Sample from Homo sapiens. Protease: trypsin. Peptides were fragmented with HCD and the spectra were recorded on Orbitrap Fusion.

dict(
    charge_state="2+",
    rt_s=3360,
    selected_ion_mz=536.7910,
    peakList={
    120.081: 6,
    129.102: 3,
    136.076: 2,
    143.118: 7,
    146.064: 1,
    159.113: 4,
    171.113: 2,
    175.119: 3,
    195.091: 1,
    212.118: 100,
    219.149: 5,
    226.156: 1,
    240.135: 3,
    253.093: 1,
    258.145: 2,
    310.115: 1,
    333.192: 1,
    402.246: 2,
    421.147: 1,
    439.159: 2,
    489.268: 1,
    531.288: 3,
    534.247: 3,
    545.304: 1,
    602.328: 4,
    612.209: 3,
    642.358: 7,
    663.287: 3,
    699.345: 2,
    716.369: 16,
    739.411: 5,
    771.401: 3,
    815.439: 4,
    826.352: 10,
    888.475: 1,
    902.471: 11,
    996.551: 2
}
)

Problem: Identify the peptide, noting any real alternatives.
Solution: GISVNAEQVR
Conf.: confident, 99%

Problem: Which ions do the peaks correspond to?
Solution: {"a2": 143.118, "b2": 171.113, "y1": 175.119, "b3-H2O": 240.135, "b3": 258.145, "y3": 402.246, "y4": 531.288, "y5": 602.328, "y6-NH3": 699.345, "y6": 716.369, "y7": 815.439, "y8": 902.471}

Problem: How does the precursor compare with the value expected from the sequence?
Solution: Taking 536.7909 as the calculated m/z, the error equals +0.2 ppm.

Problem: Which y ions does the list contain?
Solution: y1, y3, y4, y5, y6, y7 and y8.